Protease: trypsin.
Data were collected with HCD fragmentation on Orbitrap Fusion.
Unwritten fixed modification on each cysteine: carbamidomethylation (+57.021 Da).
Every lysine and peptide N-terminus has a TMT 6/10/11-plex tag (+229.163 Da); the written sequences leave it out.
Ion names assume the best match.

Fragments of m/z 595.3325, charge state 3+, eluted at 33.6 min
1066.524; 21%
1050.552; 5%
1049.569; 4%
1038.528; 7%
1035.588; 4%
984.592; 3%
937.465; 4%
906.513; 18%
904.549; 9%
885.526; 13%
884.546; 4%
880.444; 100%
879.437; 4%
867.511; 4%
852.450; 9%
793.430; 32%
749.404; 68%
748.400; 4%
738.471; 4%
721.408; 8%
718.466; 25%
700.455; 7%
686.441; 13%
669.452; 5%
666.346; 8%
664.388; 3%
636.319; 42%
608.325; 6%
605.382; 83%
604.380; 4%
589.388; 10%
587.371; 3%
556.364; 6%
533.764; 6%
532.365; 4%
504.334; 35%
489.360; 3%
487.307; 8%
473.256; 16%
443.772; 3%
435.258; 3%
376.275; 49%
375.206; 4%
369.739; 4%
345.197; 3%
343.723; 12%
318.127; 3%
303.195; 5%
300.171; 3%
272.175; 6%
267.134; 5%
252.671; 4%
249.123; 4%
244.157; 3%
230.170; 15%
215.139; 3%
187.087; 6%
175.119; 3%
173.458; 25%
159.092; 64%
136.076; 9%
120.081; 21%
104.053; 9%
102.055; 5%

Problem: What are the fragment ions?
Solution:
- y1+, 376.275
- y2+, 504.334
- y2++, 252.671
- y3+, 605.382
- y3++, 303.195
- y4+, 718.466
- y5+, 904.549
- y6+, 1035.588
- b1+, 345.197
- b2+, 473.256
- b3+, 636.319
- b4+, 749.404
- b5+, 880.444
- b6+, 1066.524
- y2-NH3+, 487.307
- y2-NH3++, 244.157
- y3-H2O+, 587.371
- y4-H2O+, 700.455
- y5-H2O++, 443.772
- a3+, 608.325
- a4+, 721.408
- a5+, 852.450
- a6+, 1038.528
- LT internal, 215.139
- WL-CO internal, 272.175
- WL internal, 300.171
- MW internal, 318.127
- immonium M, 104.053
- immonium Y, 136.076
- immonium W, 159.092
- whole tag, 230.170

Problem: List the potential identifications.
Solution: DQYLMWLTQK (prob. 0.99)

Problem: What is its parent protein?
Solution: Phosphatidylinositol 3-kinase regulatory subunit alpha (PIK3R1, P27986), residues 578 to 587.

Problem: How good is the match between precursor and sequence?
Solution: We calculate m/z 595.3321, so the error is +0.7 ppm.

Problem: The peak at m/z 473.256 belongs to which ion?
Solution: The signal at m/z 473.256 is annotated b2+: the first 2 residues (DQ), charge 1+.

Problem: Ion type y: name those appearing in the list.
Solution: y1, y2, y3, y4, y5 and y6.